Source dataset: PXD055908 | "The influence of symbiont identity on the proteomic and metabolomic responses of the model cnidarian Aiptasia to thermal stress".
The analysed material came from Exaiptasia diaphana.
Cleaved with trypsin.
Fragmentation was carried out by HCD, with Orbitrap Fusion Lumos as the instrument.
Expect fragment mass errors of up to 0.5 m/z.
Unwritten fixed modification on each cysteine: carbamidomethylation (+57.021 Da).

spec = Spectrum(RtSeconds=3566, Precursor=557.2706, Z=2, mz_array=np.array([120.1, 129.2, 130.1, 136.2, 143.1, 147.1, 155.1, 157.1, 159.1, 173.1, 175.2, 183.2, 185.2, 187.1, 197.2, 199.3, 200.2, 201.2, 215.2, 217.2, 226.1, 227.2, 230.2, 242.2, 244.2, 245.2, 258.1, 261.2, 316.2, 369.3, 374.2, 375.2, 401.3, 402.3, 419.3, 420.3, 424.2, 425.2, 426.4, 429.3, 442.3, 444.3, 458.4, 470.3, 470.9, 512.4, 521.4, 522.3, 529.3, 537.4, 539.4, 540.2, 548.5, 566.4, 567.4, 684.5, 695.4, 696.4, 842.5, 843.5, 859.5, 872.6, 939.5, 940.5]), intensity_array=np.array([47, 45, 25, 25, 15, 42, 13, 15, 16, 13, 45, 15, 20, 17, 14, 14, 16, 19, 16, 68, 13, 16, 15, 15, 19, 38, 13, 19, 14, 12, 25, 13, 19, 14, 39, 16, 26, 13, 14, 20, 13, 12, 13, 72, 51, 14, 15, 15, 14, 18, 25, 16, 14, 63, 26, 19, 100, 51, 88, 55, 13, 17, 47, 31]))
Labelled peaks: 566.4 [y4]; 695.4 [y5 +E]; 842.5 [y6 +F]; 939.5 [y7 +P]; 470.3 [y7 2+]; 147.1 [a2]; 244.2 [a3]; 157.1 [b2-H2O or y1-H2O]; 175.2 [y1 or b2]; 401.3 [b4-H2O or y3-H2O]; 419.3 [y3 or b4]; 548.5 [p-H2O 2+]; 120.1 [Imm-F]; 567.4 [y4 M+1]; 696.4 [y5 M+1]; 843.5 [y6 M+1]; 940.5 [y7 M+1]
Sequences that fit:
1. SSPFEFPFR 0.99
Modifications: none
Precursor error: -2.2 ppm
Matched intensity: 46%
Backbone bonds with an ion: 4 of 8
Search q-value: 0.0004
Neutral mass: 1112.527 Da
Order not fixed by the main ion series: F6-R9